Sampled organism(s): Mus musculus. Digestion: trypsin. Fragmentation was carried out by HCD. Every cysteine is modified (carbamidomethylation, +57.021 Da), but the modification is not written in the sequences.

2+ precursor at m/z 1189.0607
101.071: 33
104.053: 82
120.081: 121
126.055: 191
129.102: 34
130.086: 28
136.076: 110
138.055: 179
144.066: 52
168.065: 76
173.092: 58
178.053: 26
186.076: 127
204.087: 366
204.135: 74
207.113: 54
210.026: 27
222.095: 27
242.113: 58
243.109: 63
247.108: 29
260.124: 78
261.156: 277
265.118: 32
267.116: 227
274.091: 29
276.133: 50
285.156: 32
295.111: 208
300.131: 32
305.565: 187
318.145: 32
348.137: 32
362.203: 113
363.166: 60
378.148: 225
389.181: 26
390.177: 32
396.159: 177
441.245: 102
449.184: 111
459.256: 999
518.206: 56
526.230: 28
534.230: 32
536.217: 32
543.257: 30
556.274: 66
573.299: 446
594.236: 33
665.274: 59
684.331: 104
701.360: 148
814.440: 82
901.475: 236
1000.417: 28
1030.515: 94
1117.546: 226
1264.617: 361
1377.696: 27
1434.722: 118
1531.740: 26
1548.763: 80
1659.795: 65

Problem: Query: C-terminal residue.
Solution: Lysine (K)

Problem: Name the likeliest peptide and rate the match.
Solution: MYTASFQNGIFSESLQNPTGGK (99%)

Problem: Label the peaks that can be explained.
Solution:
101.071  imm. Q
104.053  imm. M
120.081  imm. F
129.102  y1-H2O
130.086  y1-NH3
136.076  imm. Y
173.092  internal TA
204.135  y2
242.113  internal TAS-H2O
243.109  internal QN
247.108  internal YT-H2O
260.124  internal TAS
261.156  y3
265.118  internal YT
267.116  a2
276.133  internal FQ
285.156  internal NGI
295.111  b2
300.131  internal QNG
362.203  y4
363.166  internal SFQ
378.148  b3-H2O
390.177  internal FQN
396.159  b3
441.245  y5-H2O
449.184  b4-H2O
459.256  y5
536.217  b5-H2O
556.274  y6-NH3
573.299  y6
684.331  y7-NH3
701.360  y7
814.440  y8
901.475  y9
1000.417  b9
1030.515  y10
1117.546  y11
1264.617  y12
1377.696  y13
1434.722  y14
1531.740  y15-NH3
1548.763  y15

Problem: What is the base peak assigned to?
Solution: You are looking at y5 at m/z 459.256, which corresponds to the last 5 residues (PTGGK), charge 1+.

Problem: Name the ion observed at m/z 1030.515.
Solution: The annotation at m/z 1030.515 is y10, which stands for the last 10 residues (ESLQNPTGGK), charge 1+.

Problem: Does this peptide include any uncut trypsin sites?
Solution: Missed cleavages: none.